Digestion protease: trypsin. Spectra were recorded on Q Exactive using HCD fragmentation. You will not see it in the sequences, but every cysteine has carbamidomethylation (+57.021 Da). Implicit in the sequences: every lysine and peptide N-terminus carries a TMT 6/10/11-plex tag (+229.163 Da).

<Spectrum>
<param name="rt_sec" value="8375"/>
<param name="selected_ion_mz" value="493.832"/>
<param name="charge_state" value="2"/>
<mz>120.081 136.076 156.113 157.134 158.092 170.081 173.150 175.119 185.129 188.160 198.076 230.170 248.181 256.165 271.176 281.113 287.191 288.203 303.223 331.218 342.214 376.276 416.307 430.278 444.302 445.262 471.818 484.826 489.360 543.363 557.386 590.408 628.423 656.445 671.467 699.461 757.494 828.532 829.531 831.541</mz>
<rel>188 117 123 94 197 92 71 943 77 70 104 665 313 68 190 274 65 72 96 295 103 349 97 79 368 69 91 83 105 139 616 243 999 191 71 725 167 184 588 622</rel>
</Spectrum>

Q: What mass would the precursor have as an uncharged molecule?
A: In daltons, 985.649, from (m/z − 1.00728) × 2.

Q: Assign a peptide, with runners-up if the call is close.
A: TLLAAIR (prob. 99%)

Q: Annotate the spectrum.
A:
m/z 157.134: LA-CO internal
m/z 158.092: y1-NH3+
m/z 175.119: y1+
m/z 185.129: LA internal
m/z 230.170: cleaved tag
m/z 256.165: LAA internal
m/z 271.176: y2-NH3+
m/z 288.203: y2+
m/z 303.223: a1+
m/z 331.218: b1+
m/z 342.214: y3-NH3+
m/z 416.307: a2+
m/z 430.278: y4+
m/z 444.302: b2+
m/z 484.826: parent-H2O++
m/z 543.363: y5+
m/z 557.386: b3+
m/z 628.423: b4+
m/z 656.445: y6+
m/z 671.467: a5+
m/z 699.461: b5+

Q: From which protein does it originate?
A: Laminin subunit alpha-5 (LAMA5, O15230), residues 2277 to 2283.

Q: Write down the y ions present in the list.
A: y1, y2, y4, y5 and y6.

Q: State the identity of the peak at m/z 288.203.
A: The ion y2+ accounts for m/z 288.203: the last 2 residues (IR), charge 1+.

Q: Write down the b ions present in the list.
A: b1, b2, b3, b4 and b5.